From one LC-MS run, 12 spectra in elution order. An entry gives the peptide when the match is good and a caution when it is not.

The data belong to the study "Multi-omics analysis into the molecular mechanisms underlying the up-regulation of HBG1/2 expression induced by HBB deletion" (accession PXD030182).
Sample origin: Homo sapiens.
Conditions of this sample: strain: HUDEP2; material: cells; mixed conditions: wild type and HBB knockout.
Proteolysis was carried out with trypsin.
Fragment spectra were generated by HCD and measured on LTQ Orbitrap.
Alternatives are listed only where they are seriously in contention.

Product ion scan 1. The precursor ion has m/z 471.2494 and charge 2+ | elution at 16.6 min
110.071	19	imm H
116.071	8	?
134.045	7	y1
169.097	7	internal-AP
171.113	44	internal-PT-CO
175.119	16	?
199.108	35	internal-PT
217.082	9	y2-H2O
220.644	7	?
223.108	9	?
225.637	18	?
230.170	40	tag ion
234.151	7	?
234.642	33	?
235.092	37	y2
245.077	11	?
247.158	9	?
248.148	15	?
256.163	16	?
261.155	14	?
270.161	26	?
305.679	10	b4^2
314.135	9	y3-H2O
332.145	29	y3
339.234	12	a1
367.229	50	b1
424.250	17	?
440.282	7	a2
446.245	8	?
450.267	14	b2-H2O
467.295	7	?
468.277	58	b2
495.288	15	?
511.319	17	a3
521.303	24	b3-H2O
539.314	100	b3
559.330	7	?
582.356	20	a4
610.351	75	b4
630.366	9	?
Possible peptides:
1. [+229.1629]-HTAAPTD | 99%
Modified residues: a TMT 6/10/11-plex tag on the N-terminus
Specificity: one end was not made by the enzyme

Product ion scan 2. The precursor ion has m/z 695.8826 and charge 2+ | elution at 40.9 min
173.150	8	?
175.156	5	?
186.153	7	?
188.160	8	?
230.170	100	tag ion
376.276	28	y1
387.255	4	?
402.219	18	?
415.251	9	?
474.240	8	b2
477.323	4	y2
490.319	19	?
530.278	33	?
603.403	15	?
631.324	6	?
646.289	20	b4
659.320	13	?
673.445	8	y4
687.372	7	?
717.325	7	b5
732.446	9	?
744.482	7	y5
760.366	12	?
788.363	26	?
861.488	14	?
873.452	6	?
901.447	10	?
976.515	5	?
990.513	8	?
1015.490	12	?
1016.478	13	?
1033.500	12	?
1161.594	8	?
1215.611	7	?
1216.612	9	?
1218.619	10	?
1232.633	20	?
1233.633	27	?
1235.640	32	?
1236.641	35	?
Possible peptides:
1. [+229.1629]-EDGDAPVTK[+229.1629] isolated at M+1 | 75%

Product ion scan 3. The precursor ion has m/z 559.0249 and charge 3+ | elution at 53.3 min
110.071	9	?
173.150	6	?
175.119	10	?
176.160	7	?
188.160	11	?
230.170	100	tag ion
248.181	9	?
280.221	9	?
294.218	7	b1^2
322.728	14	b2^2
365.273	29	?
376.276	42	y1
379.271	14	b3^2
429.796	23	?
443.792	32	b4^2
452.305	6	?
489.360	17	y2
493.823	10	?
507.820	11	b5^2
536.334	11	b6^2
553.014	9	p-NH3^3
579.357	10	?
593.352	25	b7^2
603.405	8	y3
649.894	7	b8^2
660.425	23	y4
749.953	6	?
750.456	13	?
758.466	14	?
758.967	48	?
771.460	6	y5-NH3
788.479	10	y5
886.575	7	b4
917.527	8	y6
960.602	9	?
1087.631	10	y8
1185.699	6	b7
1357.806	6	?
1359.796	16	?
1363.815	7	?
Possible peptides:
1. [+229.1629]-K[+229.1629]GLEQGNLK[+229.1629] isolated at M+1 | 99%
Modified residues: a TMT 6/10/11-plex tag on the N-terminus, a TMT 6/10/11-plex tag on K1 and a TMT 6/10/11-plex tag on K9

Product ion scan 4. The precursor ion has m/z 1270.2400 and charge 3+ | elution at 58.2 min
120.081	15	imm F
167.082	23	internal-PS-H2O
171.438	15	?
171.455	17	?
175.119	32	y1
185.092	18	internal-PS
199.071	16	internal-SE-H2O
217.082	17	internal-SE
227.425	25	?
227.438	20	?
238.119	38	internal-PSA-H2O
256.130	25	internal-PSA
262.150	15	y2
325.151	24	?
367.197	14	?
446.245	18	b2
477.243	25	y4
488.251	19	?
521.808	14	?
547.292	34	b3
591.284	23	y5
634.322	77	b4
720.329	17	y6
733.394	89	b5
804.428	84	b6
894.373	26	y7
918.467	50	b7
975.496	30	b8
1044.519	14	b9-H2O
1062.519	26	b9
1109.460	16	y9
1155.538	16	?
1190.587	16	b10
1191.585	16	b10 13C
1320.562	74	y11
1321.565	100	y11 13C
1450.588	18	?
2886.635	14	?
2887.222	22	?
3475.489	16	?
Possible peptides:
1. [+229.1629]-SETSVANGSQSESSVSTPSASFEPNNTC[+71.0371]ENSQSR isolated at M+3 | 70%
2. [+229.1629]-SETSVANGSQSESSVSTPSASFEPN[+0.9840]NTC[+71.0371]ENSQSR isolated at M+2 | 20%
A deamidated peptide is hard to tell from a heavier isotope of the unmodified one.

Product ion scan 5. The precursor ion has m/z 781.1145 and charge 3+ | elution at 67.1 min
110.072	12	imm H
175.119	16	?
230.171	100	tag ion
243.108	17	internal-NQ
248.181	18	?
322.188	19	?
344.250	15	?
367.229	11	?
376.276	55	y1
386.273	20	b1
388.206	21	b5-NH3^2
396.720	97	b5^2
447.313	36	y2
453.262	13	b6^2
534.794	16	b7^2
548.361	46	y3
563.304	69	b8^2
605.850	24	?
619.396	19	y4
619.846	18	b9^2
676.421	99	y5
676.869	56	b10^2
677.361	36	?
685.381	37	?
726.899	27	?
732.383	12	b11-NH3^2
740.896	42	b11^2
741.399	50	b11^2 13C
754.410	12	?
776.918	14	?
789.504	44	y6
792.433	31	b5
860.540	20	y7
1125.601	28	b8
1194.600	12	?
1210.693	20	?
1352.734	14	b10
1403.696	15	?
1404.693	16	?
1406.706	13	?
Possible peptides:
1. [+229.1629]-RPHGDIYGINQALGATAK[+229.1629] isolated at M+1 | 98%
Modified residues: a TMT 6/10/11-plex tag on the N-terminus and a TMT 6/10/11-plex tag on K18

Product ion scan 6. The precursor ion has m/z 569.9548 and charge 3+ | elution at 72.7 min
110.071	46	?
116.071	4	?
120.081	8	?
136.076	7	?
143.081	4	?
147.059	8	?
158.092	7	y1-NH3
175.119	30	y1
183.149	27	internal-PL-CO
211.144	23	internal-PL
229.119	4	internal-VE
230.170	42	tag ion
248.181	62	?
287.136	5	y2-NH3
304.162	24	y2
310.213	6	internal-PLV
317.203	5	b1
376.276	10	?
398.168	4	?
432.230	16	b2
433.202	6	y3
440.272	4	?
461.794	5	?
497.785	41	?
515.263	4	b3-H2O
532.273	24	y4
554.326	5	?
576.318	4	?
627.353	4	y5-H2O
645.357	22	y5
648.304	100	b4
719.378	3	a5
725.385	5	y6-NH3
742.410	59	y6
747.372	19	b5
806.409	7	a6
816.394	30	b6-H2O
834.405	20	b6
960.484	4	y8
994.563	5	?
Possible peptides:
1. [+229.1629]-SDTDVSMPLVEER isolated at M+1 | 99%
Modified residues: a TMT 6/10/11-plex tag on the N-terminus

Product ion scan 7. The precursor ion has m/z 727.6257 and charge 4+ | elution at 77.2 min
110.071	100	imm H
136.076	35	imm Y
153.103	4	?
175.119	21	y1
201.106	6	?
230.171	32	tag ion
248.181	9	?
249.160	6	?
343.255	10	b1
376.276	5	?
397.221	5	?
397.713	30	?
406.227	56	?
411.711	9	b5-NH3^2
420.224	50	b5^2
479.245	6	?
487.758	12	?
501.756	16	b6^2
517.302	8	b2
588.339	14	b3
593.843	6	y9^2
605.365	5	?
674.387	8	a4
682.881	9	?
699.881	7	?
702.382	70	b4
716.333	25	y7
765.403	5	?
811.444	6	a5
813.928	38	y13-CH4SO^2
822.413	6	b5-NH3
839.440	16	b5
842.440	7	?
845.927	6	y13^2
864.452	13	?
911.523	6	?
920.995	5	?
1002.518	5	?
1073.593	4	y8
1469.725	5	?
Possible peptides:
1. [+229.1629]-IC[+71.0371]ANHYITPMM[+15.9949]ELK[+229.1629]PNAGSDR isolated at M+1 | 45%
2. [+229.1629]-IC[+71.0371]ANHYITPM[+15.9949]MELK[+229.1629]PNAGSDR isolated at M+1 | 45%
The site of the modification is ambiguous.

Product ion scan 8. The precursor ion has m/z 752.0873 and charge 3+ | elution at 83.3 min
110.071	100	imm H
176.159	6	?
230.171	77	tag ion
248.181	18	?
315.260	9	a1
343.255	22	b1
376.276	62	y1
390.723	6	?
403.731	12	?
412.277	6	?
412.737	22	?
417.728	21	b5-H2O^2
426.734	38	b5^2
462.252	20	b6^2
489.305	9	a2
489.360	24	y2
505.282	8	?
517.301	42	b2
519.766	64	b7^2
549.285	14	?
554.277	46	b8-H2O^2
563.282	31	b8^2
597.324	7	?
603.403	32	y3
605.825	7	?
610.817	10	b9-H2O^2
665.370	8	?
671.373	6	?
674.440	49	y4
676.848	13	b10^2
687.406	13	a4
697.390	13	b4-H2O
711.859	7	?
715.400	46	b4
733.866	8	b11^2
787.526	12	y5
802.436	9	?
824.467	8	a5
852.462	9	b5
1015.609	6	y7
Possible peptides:
1. [+229.1629]-LC[+71.0371]PTHADSLNNLANIK[+229.1629] isolated at M+1 | 90%

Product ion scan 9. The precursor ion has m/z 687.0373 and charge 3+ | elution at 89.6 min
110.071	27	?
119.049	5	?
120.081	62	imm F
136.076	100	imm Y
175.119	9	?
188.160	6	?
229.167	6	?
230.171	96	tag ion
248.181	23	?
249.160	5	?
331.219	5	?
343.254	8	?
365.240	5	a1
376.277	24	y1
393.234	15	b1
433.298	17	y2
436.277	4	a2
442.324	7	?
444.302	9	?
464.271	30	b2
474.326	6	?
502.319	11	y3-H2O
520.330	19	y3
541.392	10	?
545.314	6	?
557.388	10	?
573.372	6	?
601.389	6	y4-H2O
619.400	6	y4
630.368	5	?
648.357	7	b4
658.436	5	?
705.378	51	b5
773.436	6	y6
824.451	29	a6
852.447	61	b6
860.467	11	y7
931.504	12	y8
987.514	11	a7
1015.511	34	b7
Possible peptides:
1. [+229.1629]-YAPSGFYIASGD[-18.0106]VSGK[+229.1629] | 75%
2. [+229.1629]-YAPSGFYIAS[-18.0106]GDVSGK[+229.1629] | 10%
The site of the modification is ambiguous.

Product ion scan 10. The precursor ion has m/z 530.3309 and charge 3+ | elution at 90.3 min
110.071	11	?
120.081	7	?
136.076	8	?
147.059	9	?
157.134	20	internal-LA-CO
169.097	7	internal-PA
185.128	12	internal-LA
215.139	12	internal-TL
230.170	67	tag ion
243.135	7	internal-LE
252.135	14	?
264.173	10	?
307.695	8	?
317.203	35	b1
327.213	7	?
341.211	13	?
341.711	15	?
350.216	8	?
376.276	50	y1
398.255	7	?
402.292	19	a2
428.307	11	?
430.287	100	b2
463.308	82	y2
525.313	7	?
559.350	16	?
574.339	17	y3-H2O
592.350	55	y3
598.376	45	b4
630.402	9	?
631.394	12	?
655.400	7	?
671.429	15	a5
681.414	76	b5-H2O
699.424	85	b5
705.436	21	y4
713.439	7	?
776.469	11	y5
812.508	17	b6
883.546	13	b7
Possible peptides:
1. [+229.1629]-SIPATLALESK[+229.1629] isolated at M+1 | 99%
Modified residues: a TMT 6/10/11-plex tag on the N-terminus and a TMT 6/10/11-plex tag on K11

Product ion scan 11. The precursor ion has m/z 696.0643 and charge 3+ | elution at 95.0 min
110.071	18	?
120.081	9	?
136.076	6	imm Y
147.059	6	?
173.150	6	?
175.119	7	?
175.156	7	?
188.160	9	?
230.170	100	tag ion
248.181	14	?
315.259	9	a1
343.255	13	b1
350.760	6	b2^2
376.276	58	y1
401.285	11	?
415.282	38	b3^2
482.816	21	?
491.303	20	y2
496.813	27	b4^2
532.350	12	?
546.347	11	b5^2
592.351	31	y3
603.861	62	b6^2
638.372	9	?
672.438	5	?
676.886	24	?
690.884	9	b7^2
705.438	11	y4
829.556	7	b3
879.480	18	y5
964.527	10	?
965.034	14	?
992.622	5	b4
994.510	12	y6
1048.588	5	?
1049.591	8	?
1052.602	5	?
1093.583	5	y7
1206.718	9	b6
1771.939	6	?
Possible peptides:
1. [+229.1629]-LK[+229.1629]EYVDC[+71.0371]LTDK[+229.1629] isolated at M+1 | 90%

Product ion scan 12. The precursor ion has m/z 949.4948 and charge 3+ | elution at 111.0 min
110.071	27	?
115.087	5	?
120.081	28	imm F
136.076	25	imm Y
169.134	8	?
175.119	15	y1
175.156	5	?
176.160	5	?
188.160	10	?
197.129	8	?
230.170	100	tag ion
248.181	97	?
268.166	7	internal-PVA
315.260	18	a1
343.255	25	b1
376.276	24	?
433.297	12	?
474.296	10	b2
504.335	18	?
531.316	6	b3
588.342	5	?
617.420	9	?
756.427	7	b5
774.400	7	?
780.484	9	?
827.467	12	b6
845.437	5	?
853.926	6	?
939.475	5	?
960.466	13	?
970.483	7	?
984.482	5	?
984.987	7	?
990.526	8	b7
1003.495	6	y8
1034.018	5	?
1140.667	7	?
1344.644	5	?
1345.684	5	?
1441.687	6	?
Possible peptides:
1. [+229.1629]-LMGPQAYPVAFPPQDGVQQWTER isolated at M+2 | 80%